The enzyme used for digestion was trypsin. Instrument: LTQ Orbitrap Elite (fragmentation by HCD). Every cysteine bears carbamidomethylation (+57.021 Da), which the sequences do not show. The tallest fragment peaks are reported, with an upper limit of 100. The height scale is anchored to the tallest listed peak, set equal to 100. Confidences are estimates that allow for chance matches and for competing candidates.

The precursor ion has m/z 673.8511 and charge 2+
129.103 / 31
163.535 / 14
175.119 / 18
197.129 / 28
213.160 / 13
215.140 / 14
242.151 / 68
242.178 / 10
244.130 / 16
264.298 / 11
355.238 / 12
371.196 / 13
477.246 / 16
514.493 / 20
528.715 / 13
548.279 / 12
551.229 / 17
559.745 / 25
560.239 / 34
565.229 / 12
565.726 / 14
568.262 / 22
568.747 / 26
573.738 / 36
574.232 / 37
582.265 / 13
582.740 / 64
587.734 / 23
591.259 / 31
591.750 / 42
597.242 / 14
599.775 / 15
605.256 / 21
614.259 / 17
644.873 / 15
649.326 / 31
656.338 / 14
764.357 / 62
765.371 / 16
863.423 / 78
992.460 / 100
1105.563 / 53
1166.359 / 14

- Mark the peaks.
  175.119 = y1; 477.246 = y5; 548.279 = y6; 649.326 = y7; 764.357 = y8; 863.423 = y9; 992.460 = y10; 1105.563 = y11; 242.151 = b3; 355.238 = b4

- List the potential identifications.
  AAVLEVDTASGASR
Probability correct: 0.99

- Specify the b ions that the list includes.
  b3 and b4.

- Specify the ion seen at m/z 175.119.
  That peak, m/z 175.119, is y1: the last residue (R), charge 1+.

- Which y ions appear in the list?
  y1, y5, y6, y7, y8, y9, y10 and y11.